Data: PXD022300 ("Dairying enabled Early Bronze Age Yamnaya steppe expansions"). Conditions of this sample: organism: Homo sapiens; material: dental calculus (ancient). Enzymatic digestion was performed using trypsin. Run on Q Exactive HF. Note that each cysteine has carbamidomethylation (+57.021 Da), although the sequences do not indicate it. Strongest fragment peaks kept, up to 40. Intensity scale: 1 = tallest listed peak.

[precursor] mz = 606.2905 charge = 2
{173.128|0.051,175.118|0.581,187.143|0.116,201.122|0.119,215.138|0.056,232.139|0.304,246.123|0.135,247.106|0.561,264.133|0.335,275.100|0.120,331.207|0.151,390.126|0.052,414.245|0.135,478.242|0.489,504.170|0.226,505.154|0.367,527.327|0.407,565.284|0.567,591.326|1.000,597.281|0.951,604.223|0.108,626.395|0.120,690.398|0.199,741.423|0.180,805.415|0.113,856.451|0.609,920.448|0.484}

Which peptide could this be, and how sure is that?
QYDDVIM[Oxidation]VGR
Match confidence: 0.99

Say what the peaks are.
y1 = 175.12, y2 = 232.14, a2 = 264.13, b2-NH3 = 275.10, y3 = 331.21, b3-NH3 = 390.13, y4-CH4SO = 414.25, y4 = 478.24, b4-H2O = 504.17, b4-NH3 = 505.15, y5-CH4SO = 527.33, y5 = 591.33, precursor-H2O²⁺ = 597.28, b5-NH3 = 604.22, y6-CH4SO = 626.40, y6 = 690.40, y7-CH4SO = 741.42, y7 = 805.42, y8-CH4SO = 856.45, y8 = 920.45